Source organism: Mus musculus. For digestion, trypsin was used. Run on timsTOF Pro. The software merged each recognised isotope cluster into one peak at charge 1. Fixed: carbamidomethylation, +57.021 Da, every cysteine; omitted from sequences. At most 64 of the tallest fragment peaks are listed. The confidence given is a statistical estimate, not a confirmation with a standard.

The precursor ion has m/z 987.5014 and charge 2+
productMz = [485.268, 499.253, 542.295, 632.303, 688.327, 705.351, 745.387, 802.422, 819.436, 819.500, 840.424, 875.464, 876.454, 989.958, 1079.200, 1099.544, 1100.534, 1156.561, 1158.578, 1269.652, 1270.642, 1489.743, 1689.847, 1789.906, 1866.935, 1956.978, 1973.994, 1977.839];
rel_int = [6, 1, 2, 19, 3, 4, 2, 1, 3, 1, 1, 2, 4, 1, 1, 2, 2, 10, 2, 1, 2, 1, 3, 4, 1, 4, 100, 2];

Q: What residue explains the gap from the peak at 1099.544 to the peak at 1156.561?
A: That is a gap of 57.017, so it matches glycine (G) (residue mass 57.021).

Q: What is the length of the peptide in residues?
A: It has 17 residues.

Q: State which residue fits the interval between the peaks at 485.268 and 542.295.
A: Peak-to-peak difference 57.027; matches glycine (G), residue mass 57.021.

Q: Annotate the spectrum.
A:
b4: 485.268
b5: 542.295
y5: 632.303
b6-NH3: 688.327
b6: 705.351
y6: 745.387
b8: 875.464
y9: 1099.544
y10: 1156.561
y11: 1269.652
y13: 1489.743
y14: 1689.847
precursor: 1973.994

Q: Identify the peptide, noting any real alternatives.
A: ANVK(+72.02)GYLGPEQLPDCLK - 90%

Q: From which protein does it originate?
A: Malate dehydrogenase, mitochondrial (Mdh2, P08249), residues 75 to 91.

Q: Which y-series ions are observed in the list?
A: y5, y6, y9, y10, y11, y13 and y14.